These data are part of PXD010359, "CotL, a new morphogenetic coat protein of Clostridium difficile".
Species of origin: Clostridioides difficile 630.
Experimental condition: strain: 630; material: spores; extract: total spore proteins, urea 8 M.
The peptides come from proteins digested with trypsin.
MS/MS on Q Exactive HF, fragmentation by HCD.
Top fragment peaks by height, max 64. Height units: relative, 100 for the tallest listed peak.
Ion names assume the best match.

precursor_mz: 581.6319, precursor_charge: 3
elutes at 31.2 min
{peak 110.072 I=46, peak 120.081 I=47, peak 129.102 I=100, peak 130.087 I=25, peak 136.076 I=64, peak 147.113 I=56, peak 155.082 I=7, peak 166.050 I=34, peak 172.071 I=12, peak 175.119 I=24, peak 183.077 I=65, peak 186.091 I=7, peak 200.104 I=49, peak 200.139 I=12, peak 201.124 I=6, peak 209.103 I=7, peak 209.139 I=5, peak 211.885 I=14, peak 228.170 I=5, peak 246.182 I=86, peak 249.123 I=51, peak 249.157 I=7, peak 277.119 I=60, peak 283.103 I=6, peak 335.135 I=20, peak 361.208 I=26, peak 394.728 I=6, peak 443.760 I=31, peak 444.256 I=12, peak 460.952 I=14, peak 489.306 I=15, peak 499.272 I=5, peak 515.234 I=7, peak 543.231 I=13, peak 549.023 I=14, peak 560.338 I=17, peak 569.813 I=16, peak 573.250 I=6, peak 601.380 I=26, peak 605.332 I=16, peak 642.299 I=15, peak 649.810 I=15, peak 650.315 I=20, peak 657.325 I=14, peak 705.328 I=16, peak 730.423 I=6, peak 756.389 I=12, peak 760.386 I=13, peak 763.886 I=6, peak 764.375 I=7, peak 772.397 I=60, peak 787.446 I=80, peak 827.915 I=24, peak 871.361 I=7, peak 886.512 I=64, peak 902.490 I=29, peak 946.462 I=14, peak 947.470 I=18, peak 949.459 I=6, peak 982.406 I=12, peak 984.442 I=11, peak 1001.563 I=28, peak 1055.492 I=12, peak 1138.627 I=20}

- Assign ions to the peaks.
  y1 (147.11), y2 (246.18), y3 (361.21), y4 (489.31), y5 (560.34), y8 (902.49), y9 (1001.56), y10 (1138.63), y10²⁺ (569.81), y11²⁺ (605.33), y14²⁺ (772.40), b2 (200.10), y1-H2O (129.10), y1-NH3 (130.09), y2-H2O (228.17), y14-NH3²⁺ (763.89), y15-NH3²⁺ (827.92), b2-NH3 (183.08), internal GN (172.07), internal AK (200.14), internal AH (209.10), internal GNY (335.14), imm(H) (110.07), imm(Y) (136.08)

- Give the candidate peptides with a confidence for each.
  AQGNYAHVDNIAKDVK
Chance of being right: 99%
Lower-ranked matches: none found

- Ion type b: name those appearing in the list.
  b2.

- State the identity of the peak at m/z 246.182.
  Ion y2 is the peak at m/z 246.182: the last 2 residues (VK), charge 1+.

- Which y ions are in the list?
  y1, y2, y3, y4, y5, y8, y9, y10, y11 and y14.